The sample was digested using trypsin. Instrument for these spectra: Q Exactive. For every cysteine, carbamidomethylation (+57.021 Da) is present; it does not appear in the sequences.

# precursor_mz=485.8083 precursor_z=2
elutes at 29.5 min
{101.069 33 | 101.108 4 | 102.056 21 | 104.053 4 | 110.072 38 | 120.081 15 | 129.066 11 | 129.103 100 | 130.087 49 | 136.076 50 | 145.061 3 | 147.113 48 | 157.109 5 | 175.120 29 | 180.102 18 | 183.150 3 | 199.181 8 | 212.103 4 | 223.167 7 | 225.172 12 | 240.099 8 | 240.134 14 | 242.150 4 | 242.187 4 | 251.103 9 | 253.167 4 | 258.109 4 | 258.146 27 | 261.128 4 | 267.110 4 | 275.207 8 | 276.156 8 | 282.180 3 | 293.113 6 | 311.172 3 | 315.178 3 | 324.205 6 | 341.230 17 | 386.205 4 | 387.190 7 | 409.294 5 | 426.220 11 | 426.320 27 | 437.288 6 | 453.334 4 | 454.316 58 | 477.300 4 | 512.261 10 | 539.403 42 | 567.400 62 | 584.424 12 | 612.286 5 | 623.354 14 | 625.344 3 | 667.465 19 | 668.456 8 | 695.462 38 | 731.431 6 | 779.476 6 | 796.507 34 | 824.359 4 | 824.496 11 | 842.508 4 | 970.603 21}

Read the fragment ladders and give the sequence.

Charge 2+ and m/z 485.8083 put the neutral mass of the precursor at 969.602 Da.

b-ion series, N-terminus onward, starting at 1.007 (a proton):
b? 341.230: +340.223 = a gap of unknown composition
b? 454.316: +113.086 = L/I
b? 567.400: +113.084 = L/I
b? 695.462: +128.062 = Q
b? 824.496: +129.034 = E
The whole peptide (MH+ - H2O) lies 128.10 above the last b ion, matching K

So far the sequence reads [340.223]LLQEK, with masses in place of the unread parts. Read L as L or I.

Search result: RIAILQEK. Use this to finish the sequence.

RIA accounts for the 340.223 gap (calc. 340.222).
The peptide's calculated mass is 969.597 Da.

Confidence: secure, 99%
Annotation:
mz,ion
129.103,y1-H2O
567.400,b5
454.316,b4
130.087,y1-NH3
147.113,y1
539.403,a5
695.462,b6
796.507,a7
258.146,y2-H2O
426.320,a4
102.056,imm. E
970.603,p
667.465,a6
341.230,b3
824.496,b7
276.156,y2
387.190,y3-NH3
437.288,b4-NH3
324.205,b3-NH3
253.167,b2-NH3
386.205,y3-H2O
477.300,p-NH3++
101.108,imm. K